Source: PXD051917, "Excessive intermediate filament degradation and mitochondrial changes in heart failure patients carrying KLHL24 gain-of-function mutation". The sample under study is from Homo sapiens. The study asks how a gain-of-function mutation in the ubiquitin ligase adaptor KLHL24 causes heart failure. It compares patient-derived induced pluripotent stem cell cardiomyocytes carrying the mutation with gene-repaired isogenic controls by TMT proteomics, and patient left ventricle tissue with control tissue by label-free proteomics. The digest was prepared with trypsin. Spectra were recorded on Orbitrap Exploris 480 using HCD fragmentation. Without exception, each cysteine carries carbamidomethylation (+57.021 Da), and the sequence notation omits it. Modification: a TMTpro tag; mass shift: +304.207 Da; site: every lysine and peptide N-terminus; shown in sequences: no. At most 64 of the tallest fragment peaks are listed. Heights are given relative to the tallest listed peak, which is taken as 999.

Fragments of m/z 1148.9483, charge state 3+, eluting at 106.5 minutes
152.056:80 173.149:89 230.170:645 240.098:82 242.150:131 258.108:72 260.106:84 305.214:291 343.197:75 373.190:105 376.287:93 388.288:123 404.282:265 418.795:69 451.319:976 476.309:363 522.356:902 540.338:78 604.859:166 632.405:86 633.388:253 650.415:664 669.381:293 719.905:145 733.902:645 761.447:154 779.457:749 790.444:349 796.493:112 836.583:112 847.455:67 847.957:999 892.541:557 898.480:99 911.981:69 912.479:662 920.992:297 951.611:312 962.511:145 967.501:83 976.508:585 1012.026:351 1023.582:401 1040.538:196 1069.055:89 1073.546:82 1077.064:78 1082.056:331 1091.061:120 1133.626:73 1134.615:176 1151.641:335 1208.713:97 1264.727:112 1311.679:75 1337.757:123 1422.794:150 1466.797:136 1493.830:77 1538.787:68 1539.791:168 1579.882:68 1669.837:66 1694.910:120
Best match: VKDQEEELDEQAGTIQMLEQAK
P(correct): 99%
Modifications: only the fixed ones; Molecular formula: C129[13C]21H249N31[15N]6O51S; Monoisotopic mass: 3443.8276 Da; Precursor error: -1.3 ppm; Share of listed intensity explained: 84%; Bonds covered: 21 of 21; Neutral mass: 3443.823 Da
Interpreted peaks:
  847.957 b9^2+
  451.319 y1
  522.356 y2
  779.457 y4
  650.415 y3
  912.479 b10^2+
  733.902 b7^2+
  976.508 b11^2+
  892.541 y5
  1023.582 y6
  476.309 b3^2+
  1012.026 b12^2+
  790.444 b8^2+
  1151.641 y7
  1082.056 b14-H2O^2+
  951.611 b3
  669.381 b6^2+
  305.214 whole tag
  404.282 b1
  633.388 y3-NH3
  1040.538 b13^2+
  1134.615 y7-NH3
  604.859 b5^2+
  761.447 y4-H2O
  1422.794 y10
  1466.797 b7
  242.150 internal IQ
  1337.757 b6
  1091.061 b14^2+
  1694.910 b9
  1264.727 y8
  836.583 b2
  373.190 internal IQM
  1208.713 b5
  376.287 a1
  632.405 y3-H2O
  260.106 internal QM
  967.501 b11-H2O^2+
  240.098 internal QE-H2O
  540.338 b4^2+
  1493.830 y11
  343.197 internal TIQ
  1133.626 y7-H2O
  258.108 internal QE
  418.795 b2^2+
  1579.882 b8